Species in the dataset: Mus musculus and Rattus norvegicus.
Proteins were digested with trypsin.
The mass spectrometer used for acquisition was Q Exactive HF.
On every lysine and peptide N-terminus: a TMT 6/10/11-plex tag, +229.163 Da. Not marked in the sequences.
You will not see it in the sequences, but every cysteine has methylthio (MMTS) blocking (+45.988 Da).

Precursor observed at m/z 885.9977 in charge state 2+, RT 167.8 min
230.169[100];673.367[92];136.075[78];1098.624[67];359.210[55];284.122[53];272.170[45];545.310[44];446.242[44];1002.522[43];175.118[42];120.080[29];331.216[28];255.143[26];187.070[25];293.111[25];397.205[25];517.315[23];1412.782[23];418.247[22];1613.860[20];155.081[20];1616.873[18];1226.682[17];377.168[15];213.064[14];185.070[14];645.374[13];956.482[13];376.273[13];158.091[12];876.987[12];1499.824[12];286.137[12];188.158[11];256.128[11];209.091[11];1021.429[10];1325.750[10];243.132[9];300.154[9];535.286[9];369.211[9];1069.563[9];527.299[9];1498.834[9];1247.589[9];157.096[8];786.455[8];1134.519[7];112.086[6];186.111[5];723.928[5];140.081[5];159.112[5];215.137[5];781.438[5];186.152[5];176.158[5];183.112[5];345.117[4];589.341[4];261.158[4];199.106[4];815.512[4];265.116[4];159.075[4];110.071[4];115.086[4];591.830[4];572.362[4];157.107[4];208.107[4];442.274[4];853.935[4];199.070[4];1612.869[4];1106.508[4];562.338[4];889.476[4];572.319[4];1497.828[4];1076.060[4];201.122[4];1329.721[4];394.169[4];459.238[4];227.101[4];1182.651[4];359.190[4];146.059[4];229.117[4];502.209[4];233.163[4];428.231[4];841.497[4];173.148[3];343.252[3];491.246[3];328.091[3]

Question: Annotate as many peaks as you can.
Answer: [(175.118, "y1 +R"), (272.170, "y2 +P"), (442.274, "y4 +AV"), (589.341, "y5 +F"), (815.512, "y7 +LL"), (1098.624, "y10 +PGE"), (1226.682, "y11 +Q"), (1325.750, "y12 +V"), (1412.782, "y13 +S"), (359.210, "b1 +E"), (446.242, "b2 +S"), (545.310, "b3 +V"), (673.367, "b4 +Q"), (956.482, "b7 +PGE"), (1069.563, "b8 +L"), (1182.651, "b9 +L"), (1329.721, "b10 +F"), (1499.824, "b12 +AV"), (157.107, "y1-H2O"), (158.091, "y1-NH3"), (255.143, "y2-NH3"), (572.319, "y5-NH3"), (428.231, "b2-H2O"), (527.299, "b3-H2O"), (331.216, "a1"), (418.247, "a2"), (517.315, "a3"), (645.374, "a4"), (876.987, "precursor-H2O^2+"), (155.081, "internal PG"), (159.075, "internal GE-CO"), (187.070, "internal GE"), (215.137, "internal EL-CO"), (233.163, "internal LF-CO"), (243.132, "internal EL"), (261.158, "internal LF"), (284.122, "internal PGE"), (300.154, "internal GEL"), (397.205, "internal PGEL"), (112.086, "imm. R-NH3"), (120.080, "imm. F"), (230.169, "tag ion")]

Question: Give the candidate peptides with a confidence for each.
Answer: ESVQPGELLFAVPR
Assignment confidence: firm, 99%

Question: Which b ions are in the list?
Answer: b1, b2, b3, b4, b7, b8, b9, b10 and b12.